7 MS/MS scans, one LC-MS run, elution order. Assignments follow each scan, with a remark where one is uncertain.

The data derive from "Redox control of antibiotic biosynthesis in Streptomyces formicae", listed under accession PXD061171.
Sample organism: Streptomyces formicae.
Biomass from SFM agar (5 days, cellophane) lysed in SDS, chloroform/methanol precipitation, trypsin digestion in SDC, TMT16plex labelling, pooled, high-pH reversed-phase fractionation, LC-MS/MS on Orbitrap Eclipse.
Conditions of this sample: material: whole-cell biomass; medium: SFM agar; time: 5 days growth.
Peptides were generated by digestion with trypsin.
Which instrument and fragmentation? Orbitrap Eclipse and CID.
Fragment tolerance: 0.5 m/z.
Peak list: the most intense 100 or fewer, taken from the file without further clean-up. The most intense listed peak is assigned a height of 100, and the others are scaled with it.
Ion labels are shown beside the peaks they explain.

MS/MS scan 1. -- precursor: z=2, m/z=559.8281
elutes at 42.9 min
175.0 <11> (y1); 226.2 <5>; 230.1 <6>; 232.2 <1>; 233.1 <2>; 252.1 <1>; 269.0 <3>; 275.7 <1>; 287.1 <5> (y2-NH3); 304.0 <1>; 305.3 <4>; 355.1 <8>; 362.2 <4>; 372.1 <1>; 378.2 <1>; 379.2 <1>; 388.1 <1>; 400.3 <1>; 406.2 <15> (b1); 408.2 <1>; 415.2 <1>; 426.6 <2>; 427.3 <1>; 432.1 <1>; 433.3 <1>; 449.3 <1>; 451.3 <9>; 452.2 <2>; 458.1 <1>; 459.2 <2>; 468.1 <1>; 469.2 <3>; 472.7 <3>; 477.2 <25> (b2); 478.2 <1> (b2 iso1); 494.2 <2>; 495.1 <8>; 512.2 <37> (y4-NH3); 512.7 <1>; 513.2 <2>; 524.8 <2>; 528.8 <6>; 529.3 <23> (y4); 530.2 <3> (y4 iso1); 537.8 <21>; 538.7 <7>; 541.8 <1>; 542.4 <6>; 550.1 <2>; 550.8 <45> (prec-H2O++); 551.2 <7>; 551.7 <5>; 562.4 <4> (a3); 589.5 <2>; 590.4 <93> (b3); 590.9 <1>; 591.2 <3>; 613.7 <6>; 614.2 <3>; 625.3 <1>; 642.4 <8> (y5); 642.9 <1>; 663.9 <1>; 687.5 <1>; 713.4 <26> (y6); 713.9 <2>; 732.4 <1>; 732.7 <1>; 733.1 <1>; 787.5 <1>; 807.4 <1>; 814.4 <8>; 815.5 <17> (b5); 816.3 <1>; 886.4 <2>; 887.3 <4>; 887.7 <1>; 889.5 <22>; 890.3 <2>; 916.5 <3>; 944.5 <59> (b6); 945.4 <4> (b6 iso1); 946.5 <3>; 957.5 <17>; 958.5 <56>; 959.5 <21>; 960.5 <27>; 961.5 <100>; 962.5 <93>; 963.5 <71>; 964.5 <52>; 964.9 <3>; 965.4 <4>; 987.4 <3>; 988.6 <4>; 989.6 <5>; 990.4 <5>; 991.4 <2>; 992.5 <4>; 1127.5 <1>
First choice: (+304.21)-TAIPQER
ID confidence: low
Alternatives: (+304.21)-TALPQER (low)

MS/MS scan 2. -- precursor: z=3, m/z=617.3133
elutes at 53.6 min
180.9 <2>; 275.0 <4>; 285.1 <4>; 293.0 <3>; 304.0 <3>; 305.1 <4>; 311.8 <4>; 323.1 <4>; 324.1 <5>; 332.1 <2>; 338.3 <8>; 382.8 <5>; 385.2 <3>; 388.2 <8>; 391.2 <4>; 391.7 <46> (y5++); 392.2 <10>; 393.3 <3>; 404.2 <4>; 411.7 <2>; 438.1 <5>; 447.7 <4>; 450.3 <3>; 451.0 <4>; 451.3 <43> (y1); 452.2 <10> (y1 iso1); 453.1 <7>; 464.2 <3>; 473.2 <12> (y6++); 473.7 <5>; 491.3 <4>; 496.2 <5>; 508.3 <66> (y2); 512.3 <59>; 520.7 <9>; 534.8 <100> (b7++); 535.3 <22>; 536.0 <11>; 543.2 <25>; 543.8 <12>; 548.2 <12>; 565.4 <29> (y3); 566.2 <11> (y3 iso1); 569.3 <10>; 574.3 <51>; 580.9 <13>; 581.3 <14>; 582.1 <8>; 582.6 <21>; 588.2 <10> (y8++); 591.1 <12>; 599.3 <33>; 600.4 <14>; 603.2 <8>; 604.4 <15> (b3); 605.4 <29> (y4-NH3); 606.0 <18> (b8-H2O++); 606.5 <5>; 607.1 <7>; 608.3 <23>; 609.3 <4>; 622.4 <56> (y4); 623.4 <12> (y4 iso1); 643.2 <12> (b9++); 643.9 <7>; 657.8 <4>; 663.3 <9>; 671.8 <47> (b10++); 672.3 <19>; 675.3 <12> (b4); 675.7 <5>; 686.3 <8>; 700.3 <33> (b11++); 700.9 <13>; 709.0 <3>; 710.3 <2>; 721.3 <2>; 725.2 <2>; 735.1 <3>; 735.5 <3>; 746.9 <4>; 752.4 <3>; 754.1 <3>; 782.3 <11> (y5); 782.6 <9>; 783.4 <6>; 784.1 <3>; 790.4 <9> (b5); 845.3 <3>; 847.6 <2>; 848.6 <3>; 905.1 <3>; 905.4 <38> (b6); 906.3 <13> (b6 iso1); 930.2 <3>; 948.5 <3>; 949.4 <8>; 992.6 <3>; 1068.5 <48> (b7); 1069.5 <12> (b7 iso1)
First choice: (+304.21)-GELADDYC(+57.02)GGGK(+304.21)
ID confidence: high
Modified residues: a TMTpro tag on the N-terminus, carbamidomethylation on C8 and a TMTpro tag on K12; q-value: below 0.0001

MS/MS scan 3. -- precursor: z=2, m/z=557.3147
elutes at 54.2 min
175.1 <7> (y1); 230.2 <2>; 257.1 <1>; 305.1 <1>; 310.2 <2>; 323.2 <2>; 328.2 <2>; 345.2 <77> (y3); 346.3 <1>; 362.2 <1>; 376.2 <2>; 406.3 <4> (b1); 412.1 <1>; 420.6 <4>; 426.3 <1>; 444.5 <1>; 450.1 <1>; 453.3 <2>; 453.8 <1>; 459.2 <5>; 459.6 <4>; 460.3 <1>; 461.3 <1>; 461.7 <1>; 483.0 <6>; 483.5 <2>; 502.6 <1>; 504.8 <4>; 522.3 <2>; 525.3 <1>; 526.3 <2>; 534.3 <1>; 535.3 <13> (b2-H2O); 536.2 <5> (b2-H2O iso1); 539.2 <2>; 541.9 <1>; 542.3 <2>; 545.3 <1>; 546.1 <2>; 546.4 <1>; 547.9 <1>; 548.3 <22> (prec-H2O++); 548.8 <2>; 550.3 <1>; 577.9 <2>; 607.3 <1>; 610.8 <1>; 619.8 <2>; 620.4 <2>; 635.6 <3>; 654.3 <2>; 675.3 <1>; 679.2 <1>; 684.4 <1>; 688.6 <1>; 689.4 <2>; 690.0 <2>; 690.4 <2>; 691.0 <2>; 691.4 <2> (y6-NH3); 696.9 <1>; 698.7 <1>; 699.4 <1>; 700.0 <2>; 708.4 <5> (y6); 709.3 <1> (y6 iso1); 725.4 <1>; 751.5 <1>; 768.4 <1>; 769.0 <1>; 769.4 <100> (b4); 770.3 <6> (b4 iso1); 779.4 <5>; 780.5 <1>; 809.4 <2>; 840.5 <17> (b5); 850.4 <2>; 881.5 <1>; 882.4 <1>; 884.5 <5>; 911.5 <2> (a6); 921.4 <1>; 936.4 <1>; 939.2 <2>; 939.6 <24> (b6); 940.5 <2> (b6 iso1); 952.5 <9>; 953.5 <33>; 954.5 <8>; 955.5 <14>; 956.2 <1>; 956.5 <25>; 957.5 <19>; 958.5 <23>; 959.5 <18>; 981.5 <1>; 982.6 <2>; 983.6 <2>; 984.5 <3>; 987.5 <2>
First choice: (+304.21)-TFTDAVR
ID confidence: fairly high
Modified residues: a TMTpro tag on the N-terminus; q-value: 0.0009

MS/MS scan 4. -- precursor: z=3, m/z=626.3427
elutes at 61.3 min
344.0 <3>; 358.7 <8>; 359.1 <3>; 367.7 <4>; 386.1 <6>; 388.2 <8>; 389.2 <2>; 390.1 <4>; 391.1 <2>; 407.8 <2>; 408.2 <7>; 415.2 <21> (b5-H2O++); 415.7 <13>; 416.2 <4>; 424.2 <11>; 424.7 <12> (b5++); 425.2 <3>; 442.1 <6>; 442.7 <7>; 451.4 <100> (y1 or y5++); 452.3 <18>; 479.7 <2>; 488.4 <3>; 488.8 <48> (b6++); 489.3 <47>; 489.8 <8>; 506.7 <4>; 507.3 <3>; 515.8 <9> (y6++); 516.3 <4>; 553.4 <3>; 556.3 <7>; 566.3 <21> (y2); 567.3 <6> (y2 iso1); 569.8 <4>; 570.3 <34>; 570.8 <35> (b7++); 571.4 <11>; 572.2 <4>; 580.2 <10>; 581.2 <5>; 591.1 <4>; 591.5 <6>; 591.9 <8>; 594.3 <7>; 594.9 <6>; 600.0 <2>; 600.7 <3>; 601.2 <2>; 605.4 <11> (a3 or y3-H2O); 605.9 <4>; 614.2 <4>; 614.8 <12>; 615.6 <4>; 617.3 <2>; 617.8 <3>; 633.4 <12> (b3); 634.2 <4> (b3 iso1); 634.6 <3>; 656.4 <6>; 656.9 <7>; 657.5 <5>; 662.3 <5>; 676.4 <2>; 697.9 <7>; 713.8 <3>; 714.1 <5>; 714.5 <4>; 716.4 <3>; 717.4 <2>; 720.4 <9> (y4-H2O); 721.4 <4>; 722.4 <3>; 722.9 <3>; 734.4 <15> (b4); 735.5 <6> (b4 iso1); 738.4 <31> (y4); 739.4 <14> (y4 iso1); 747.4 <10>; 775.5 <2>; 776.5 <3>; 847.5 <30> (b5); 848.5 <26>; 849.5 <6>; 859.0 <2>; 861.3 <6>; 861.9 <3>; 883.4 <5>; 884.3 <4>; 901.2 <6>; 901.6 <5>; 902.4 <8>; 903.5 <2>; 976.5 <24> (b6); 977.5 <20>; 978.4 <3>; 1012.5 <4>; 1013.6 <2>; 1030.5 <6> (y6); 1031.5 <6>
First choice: (+304.21)-TQVTIEYDGDK(+304.21)
ID confidence: high
Modified residues: a TMTpro tag on the N-terminus and a TMTpro tag on K11; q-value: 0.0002

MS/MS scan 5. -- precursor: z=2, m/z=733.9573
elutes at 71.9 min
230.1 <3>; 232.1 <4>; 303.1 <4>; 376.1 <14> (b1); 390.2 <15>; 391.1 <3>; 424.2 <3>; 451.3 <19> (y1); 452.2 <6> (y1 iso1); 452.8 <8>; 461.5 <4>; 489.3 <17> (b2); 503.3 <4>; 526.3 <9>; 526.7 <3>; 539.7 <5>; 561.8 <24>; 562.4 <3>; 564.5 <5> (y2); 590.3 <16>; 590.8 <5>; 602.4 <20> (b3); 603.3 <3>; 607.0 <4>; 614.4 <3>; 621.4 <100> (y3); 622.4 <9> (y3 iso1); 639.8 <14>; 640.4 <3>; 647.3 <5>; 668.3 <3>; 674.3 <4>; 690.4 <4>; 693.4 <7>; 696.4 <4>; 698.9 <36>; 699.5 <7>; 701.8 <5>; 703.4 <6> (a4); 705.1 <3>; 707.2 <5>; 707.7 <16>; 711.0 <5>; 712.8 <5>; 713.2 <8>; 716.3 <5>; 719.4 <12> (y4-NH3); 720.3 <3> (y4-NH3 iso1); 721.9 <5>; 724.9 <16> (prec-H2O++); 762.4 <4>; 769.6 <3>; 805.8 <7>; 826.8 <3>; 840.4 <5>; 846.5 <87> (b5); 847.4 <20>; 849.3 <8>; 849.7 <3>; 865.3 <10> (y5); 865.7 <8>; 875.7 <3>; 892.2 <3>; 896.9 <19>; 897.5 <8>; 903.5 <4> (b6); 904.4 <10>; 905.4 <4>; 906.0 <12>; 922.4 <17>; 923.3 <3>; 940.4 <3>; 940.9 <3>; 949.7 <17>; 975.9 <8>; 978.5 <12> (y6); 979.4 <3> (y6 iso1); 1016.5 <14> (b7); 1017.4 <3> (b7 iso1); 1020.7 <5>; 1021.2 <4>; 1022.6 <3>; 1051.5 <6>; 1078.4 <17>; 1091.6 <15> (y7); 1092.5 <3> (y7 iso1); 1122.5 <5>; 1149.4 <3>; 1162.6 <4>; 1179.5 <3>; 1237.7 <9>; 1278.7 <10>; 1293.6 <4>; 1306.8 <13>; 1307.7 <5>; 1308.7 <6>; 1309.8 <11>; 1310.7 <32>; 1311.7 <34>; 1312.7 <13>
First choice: (+304.21)-ALLEDGIK(+304.21)
ID confidence: high
Modified residues: a TMTpro tag on the N-terminus and a TMTpro tag on K8; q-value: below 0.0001

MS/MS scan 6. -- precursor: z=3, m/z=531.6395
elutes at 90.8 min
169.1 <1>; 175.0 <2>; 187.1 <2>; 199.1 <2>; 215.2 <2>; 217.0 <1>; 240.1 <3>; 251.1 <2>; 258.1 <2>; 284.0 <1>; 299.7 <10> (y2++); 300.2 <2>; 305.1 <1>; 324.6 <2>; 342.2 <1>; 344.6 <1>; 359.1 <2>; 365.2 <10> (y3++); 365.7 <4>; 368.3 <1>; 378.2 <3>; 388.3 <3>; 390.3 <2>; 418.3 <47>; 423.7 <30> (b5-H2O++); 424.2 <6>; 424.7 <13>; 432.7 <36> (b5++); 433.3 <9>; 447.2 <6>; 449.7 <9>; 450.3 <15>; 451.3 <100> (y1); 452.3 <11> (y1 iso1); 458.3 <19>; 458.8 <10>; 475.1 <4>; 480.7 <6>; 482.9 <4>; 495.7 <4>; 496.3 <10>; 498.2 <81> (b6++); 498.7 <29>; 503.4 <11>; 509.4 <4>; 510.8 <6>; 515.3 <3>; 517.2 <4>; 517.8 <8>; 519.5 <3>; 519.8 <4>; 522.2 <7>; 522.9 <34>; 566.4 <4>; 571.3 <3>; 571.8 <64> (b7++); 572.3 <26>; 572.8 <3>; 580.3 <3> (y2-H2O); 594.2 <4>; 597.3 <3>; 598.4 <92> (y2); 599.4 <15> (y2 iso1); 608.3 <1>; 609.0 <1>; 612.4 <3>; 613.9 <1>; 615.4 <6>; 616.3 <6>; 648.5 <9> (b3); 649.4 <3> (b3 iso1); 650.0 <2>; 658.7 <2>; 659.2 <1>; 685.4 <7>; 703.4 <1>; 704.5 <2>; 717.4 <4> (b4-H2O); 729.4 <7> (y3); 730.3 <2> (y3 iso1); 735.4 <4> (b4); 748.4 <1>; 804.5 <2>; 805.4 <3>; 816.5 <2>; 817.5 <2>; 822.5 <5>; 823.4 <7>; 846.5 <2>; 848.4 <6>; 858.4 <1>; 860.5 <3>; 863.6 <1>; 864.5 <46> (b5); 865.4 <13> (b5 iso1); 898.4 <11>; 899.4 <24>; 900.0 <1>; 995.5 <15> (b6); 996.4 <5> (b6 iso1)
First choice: (+304.21)-MVISEMFK(+304.21)
ID confidence: high
Modified residues: a TMTpro tag on the N-terminus and a TMTpro tag on K8; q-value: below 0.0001

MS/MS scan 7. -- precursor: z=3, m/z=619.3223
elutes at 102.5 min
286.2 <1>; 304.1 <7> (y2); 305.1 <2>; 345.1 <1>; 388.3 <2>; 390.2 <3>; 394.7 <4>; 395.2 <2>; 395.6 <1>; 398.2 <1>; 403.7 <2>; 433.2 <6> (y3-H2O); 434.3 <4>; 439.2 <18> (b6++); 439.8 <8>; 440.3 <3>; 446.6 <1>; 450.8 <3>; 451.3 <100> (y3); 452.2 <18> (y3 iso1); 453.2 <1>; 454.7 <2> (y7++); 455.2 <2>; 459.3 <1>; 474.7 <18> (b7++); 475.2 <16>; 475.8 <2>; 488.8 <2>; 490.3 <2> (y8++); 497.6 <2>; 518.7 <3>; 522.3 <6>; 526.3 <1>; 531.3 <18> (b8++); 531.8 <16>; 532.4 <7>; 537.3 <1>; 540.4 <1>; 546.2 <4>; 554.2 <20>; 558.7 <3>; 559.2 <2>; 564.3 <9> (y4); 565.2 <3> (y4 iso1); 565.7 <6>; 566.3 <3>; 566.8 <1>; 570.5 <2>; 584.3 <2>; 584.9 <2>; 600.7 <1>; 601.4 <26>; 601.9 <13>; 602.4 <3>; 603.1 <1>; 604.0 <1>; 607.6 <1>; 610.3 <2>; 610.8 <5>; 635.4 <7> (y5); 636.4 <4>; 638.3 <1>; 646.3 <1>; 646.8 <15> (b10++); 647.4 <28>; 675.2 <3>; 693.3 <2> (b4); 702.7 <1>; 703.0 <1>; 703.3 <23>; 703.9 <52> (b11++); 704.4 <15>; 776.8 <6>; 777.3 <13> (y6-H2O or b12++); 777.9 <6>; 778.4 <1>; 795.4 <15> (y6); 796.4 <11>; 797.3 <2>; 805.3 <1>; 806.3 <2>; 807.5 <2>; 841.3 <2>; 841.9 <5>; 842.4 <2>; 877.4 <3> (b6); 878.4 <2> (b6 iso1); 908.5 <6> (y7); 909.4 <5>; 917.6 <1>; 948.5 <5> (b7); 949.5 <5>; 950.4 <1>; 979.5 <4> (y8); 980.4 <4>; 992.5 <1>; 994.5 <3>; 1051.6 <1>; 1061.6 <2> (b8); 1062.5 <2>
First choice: (+304.21)-DDGTLAALC(+57.02)ALFER
ID confidence: high
Modified residues: a TMTpro tag on the N-terminus and carbamidomethylation on C9; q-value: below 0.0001